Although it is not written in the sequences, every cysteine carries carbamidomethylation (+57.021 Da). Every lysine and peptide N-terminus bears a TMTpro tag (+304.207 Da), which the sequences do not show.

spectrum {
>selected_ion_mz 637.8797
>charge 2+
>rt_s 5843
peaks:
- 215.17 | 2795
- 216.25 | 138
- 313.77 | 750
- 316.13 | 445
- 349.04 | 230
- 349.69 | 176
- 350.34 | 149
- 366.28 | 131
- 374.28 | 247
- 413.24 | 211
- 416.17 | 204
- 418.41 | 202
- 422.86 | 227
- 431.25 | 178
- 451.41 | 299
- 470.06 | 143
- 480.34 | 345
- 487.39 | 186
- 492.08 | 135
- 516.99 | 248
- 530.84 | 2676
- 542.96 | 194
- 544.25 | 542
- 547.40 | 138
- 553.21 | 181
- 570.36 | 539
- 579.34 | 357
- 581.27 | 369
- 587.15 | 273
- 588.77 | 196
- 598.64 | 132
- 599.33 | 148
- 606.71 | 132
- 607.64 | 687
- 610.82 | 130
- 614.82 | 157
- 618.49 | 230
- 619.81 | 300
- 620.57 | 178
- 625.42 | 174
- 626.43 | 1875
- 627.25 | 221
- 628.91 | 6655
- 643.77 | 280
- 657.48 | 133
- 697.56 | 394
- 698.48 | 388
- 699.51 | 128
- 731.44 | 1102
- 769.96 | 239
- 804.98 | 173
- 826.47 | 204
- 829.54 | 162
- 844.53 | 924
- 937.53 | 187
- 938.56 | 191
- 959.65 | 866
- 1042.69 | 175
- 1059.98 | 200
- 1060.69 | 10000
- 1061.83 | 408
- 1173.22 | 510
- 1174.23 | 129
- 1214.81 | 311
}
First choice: IEAILDTPV, probability 99%
Molecular formula: C52[13C]7H100N10[15N]2O18 | Monoisotopic mass: 1273.7454 Da | Bond coverage: 6 of 8 | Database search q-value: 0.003 | Protein: Nicotinate-nucleotide--dimethylbenzimidazole phosphoribosyltransferase (cobT, A0A5P2C401) | Location: 868-876 | Protein's organism: Streptomyces venezuelae | Specificity: one end was not made by the enzyme | Order not shown by the fragments: E2-A3, P8-V9
Peak identities: {"215.17": "y2", "316.13": "y3", "544.25": "y5", "418.41": "b1", "618.49": "b3", "731.44": "b4", "844.53": "b5", "959.65": "b6", "1060.69": "b7", "413.24": "y4-H2O", "826.47": "b5-H2O", "628.91": "precursor-H2O^2+", "1061.83": "b7 M+1"}

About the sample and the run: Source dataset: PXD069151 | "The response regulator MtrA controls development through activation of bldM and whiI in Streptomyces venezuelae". The sample is from Streptomyces venezuelae. Recorded for this sample: strain: NRRL B-65442; material: mycelium from agar colonies; time: 5 days; mixed channels: wild type and mtrA deletion, each on MYM agar and R2YE agar; genome: NZ_CP018074.1. The peptides result from digestion with trypsin. Precursors were fragmented using CID; instrument: Orbitrap Eclipse. Fragment m/z values are accurate only to about 0.5.